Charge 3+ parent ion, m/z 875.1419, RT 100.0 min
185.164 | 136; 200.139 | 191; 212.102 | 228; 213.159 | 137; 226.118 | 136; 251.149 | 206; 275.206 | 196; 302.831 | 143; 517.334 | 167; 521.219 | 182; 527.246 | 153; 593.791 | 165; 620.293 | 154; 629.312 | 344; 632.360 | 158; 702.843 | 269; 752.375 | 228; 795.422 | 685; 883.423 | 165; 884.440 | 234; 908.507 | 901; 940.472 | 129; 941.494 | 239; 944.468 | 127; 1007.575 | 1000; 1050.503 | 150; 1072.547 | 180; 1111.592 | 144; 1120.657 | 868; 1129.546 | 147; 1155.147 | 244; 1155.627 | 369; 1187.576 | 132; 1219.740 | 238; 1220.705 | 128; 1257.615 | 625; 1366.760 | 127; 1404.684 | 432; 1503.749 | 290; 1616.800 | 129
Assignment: GAWSNVLRGMGGAFVLVLYDEIKK
Confidence in the match: 99%
Alternative assignments: -
Modifications: none; Monoisotopic mass: 2622.3992 Da; Bonds covered: 13 of 23; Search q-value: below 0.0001; Precursor neutral mass: 2622.404 Da; Order not fixed by the main ion series: G1-W3, S4-G9, M10-G11, E21-I22
Annotation: 1007.575: y8; 908.507: y7; 1120.657: y9; 795.422: y6; 1257.615: b13; 1404.684: b14; 629.312: b13^2+; 1503.749: b15; 702.843: b14^2+; 1155.147: y21^2+; 941.494: b9; 1219.740: y10; 752.375: b15^2+; 275.206: y2; 517.334: y4; 593.791: b12^2+; 632.360: y5; 1129.546: b11; 213.159: int VL; 185.164: int VL-28

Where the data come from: Organism(s): Mus musculus. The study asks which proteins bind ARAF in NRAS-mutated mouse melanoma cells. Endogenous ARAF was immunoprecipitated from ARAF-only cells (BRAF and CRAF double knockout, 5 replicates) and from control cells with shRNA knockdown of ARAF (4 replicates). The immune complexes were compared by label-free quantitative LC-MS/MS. Sample details: strain: NRAS-mutated mouse melanoma cells; material: cultured melanoma cells; medium: HAM F-12 with 10% fetal bovine serum; extract: anti-ARAF immunoprecipitation, on-bead tryptic digest. Protease for the digest: trypsin. Setup: Q Exactive HF-X, HCD.